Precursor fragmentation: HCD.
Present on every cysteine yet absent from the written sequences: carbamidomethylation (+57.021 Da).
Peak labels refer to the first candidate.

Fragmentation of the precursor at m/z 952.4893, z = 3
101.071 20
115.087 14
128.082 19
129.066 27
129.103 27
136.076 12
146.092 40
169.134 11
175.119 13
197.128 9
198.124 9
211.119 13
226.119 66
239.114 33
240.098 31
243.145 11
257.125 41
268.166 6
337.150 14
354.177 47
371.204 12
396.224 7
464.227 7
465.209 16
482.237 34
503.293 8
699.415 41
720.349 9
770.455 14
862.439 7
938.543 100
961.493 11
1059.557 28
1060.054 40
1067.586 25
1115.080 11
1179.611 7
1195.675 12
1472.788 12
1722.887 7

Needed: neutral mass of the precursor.
By the relation M = (m/z − 1.00728) × 3, M is 2854.446 Da.

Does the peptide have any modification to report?
The answer is no.

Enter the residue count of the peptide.
Residues: 26.

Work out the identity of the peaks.
y1 +R: 175.119
y4 +SIQ: 503.293
y6 +PV: 699.415
y7 +A: 770.455
y9 +PA: 938.543
y10 +E: 1067.586
y11 +K: 1195.675
y14 +GGY: 1472.788
y16 +SY: 1722.887
y18^2+ +AQ: 961.493
y20^2+ +PV: 1059.557
b2 +QQ: 257.125
b3 +P: 354.177
b4 +Q: 482.237
y4-18^2+: 243.145
y21-17^2+: 1115.080
b2-18: 239.114
b2-17: 240.098
b3-17: 337.150
b4-18: 464.227
b4-17: 465.209
b6-18: 720.349
a1: 101.071
PV-28 internal: 169.134
PV internal: 197.128
QP-28 internal: 198.124
QP internal: 226.119
PVA internal: 268.166
QPVA internal: 396.224
imm. Y: 136.076
y20^2+ isotope: 1060.054

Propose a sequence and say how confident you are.
QQPQQQPVAQSYGGYKEPAAPVSIQR
Match probability: 0.99

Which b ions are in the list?
b2, b3 and b4.